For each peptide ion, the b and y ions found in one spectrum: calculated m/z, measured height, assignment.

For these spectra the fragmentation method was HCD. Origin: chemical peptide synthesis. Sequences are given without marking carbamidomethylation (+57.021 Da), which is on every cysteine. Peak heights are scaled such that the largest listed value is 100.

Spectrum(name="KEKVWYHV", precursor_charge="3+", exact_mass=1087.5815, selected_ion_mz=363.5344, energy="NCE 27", peaks={118.086: (75, "y1"), 255.145: (100, "y2"), 258.145: (14, "b2"), 302.648: (7, "y4++"), 352.182: (12, "y5++"), 386.240: (11, "b3"), 418.208: (69, "y3"), 480.751: (33, "y7++"), 485.308: (3, "b4"), 486.259: (19, "b7++"), 604.288: (72, "y4"), 703.356: (42, "y5")})

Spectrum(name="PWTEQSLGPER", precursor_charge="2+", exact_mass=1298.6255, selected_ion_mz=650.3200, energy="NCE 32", peaks={175.119: (5, "y1"), 284.139: (38, "b2"), 385.187: (8, "b3"), 401.214: (4, "y3"), 458.230: (19, "y8++"), 458.236: (19, "y4"), 514.230: (4, "b4"), 571.320: (8, "y5"), 601.794: (3, "y10++"), 642.288: (2, "b5"), 658.352: (21, "y6"), 729.320: (1, "b6"), 786.410: (21, "y7"), 842.404: (1, "b7"), 915.453: (27, "y8"), 1016.501: (100, "y9"), 1202.580: (27, "y10")})

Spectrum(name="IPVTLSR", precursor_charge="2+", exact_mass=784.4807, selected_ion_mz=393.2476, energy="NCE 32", peaks={175.119: (6, "y1"), 211.144: (6, "b2"), 238.645: (1, "y4++"), 262.151: (4, "y2"), 288.179: (1, "y5++"), 310.213: (1, "b3"), 336.706: (45, "y6++"), 375.235: (9, "y3"), 411.260: (1, "b4"), 476.283: (100, "y4"), 575.351: (61, "y5"), 672.404: (44, "y6")})

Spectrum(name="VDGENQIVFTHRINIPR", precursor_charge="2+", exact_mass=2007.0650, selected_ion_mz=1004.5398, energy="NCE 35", peaks={175.119: (9, "y1"), 215.103: (3, "b2"), 272.124: (3, "b3"), 272.172: (20, "y2"), 385.256: (4, "y3"), 401.167: (3, "b4"), 499.299: (5, "y4"), 503.799: (2, "y8++"), 515.210: (5, "b5"), 577.333: (3, "y9++"), 612.383: (6, "y5"), 626.867: (3, "y10++"), 643.268: (7, "b6"), 683.409: (3, "y11++"), 698.852: (1, "b12++"), 747.439: (4, "y12++"), 756.352: (4, "b7"), 768.484: (1, "y6"), 804.460: (16, "y13++"), 812.416: (5, "b14++"), 855.421: (2, "b8"), 868.958: (4, "b15++"), 868.981: (4, "y14++"), 897.492: (100, "y15++"), 905.543: (3, "y7"), 955.006: (3, "y16++"), 1006.590: (1, "y8"), 1153.659: (3, "y9"), 1252.727: (2, "y10"), 1365.811: (1, "y11"), 1396.697: (1, "b12"), 1623.824: (1, "b14"), 1736.908: (1, "b15"), 1736.955: (1, "y14"), 1833.961: (1, "b16")})

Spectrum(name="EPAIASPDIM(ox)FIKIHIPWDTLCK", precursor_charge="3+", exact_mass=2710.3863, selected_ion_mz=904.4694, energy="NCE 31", peaks={147.113: (11, "y1"), 227.103: (10, "b2"), 298.140: (14, "b3"), 307.143: (23, "y2"), 411.224: (9, "b4"), 420.228: (10, "y3"), 521.275: (25, "y4"), 715.373: (10, "b13++"), 919.434: (100, "y7"), 966.018: (12, "y15++"), 1032.518: (15, "y8"), 1072.058: (36, "y17++"), 1115.574: (38, "y18++"), 1151.092: (56, "y19++"), 1169.577: (32, "y9"), 1207.634: (10, "y20++"), 1243.153: (9, "y21++"), 1282.661: (28, "y10")})

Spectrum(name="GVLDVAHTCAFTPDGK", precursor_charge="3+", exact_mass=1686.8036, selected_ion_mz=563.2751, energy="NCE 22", peaks={147.113: (1, "y1"), 157.097: (13, "b2"), 204.134: (2, "y2"), 270.181: (3, "b3"), 385.208: (2, "b4"), 416.214: (5, "y4"), 517.262: (3, "y5"), 567.256: (3, "y10++"), 602.774: (7, "y11++"), 652.309: (11, "y12++"), 664.330: (2, "y6"), 709.822: (43, "y13++"), 735.367: (2, "y7"), 766.364: (100, "y14++"), 996.445: (2, "y9")})

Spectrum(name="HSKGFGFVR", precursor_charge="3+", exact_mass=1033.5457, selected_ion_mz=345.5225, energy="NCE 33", peaks={175.119: (100, "y1"), 177.100: (24, "b3++"), 205.611: (4, "b4++"), 211.132: (2, "y3++"), 225.098: (20, "b2"), 274.187: (40, "y2"), 279.145: (1, "b5++"), 353.193: (1, "b3"), 381.190: (1, "b7++"), 405.735: (2, "y7++"), 410.215: (4, "b4"), 421.256: (26, "y3"), 449.251: (9, "y8++"), 478.277: (93, "y4"), 614.305: (2, "b6"), 625.346: (9, "y5"), 682.367: (27, "y6")})

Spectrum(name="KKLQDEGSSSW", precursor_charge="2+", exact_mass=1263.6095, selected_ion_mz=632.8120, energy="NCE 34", peaks={205.097: (100, "y1"), 257.197: (15, "b2"), 292.129: (75, "y2"), 370.281: (10, "b3"), 379.161: (5, "y3"), 400.219: (1, "b7++"), 443.735: (3, "b8++"), 466.193: (1, "y4"), 498.340: (18, "b4"), 523.215: (4, "y5"), 530.767: (4, "b10++"), 613.367: (23, "b5"), 652.257: (5, "y6"), 742.409: (11, "b6"), 767.284: (6, "y7"), 799.431: (6, "b7"), 886.463: (11, "b8"), 895.343: (3, "y8"), 973.495: (19, "b9"), 1008.427: (2, "y9"), 1060.527: (27, "b10"), 1136.522: (2, "y10")})

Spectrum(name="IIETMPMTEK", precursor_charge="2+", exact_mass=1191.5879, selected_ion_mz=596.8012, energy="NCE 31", peaks={147.113: (3, "y1"), 227.175: (39, "b2"), 276.155: (3, "y2"), 303.152: (4, "y5++"), 356.218: (5, "b3"), 368.672: (1, "y6++"), 377.203: (16, "y3"), 457.266: (3, "b4"), 508.244: (3, "y4"), 605.296: (89, "y5"), 736.337: (18, "y6"), 837.384: (39, "y7"), 966.427: (100, "y8"), 1079.511: (16, "y9")})